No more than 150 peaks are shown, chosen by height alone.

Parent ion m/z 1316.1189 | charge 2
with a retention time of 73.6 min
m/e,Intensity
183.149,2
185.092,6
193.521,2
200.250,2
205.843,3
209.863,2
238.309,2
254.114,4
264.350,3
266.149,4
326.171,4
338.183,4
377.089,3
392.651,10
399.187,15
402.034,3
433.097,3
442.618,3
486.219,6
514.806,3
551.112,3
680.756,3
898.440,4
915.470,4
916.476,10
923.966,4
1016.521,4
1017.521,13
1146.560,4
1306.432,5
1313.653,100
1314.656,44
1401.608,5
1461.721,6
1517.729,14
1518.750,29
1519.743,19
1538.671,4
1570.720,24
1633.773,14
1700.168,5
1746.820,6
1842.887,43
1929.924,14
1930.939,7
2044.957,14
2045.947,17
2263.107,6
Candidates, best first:
1. TDSPSVDSPIDGFPAETGPFYLYR: 0.90
Modifications: none
Formula: C120H171N27O40
Mass error: +2.1 ppm
Explained intensity: 59%
Protein: Hepatopoietin-A (A0A3Q0KP79)
Protein positions: 1318-1341
Organism: Schistosoma mansoni
Measured neutral mass: 2630.223 Da
Annotated peaks: 185.092: internal SP, 326.171: internal PID, 338.183: y2, 399.187: internal PSVD, 486.219: internal PSVDS, 898.440: y7-17, 915.470: y7, 1016.521: y8, 1313.653: y11, 1314.656: y11 M+1, 1517.729: y13, 1842.887: y16, 1929.924: y17, 1930.939: y17 M+1, 2044.957: y18, 2045.947: y18 M+1

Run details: Derived from Schistosoma mansoni. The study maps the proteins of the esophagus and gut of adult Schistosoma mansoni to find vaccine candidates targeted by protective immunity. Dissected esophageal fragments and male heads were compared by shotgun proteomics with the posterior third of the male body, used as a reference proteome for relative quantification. Conditions of this sample: material: esophageal fragment; time: adult, 45 days after mouse infection. Cleavage enzyme: trypsin.